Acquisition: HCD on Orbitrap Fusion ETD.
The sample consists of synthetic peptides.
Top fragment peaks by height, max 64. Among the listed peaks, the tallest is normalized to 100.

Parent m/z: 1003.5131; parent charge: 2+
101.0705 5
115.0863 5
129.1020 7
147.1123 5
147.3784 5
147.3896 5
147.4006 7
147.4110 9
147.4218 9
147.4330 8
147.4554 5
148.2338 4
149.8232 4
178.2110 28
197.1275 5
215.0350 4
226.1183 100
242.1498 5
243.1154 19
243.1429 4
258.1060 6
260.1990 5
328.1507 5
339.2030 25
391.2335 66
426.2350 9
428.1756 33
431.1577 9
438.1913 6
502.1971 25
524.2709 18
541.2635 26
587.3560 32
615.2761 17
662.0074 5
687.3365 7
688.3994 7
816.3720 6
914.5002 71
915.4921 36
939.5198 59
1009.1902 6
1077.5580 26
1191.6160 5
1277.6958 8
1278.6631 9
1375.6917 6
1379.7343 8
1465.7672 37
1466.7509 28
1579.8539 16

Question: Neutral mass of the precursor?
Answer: (m/z − 1.00728) × 2 = 2005.012 Da.

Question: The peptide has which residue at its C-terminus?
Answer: Lysine (K).

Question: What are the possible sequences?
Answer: {"SDPQISTSLYPETPVPFK": "very high, 99%"}

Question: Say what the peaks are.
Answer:
- 914.5002: y8
- 391.2335: y3
- 1465.7672: y13
- 915.4921: y8 isotope
- 428.1756: b4
- 587.3560: y5
- 1466.7509: y13 isotope
- 541.2635: b5
- 1077.5580: y9
- 339.2030: int(PQI)
- 524.2709: int(PETPV)
- 426.2350: int(PQIS)
- 1277.6958: y11
- 129.1020: y1-H2O
- 688.3994: y6
- 816.3720: b8
- 328.1507: int(PET)
- 101.0705: imm. Q
- 147.1123: y1

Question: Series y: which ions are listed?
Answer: y1, y3, y5, y6, y8, y9, y11 and y13.

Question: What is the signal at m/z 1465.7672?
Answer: m/z 1465.7672: y13, the last 13 residues (STSLYPETPVPFK), charge 1+.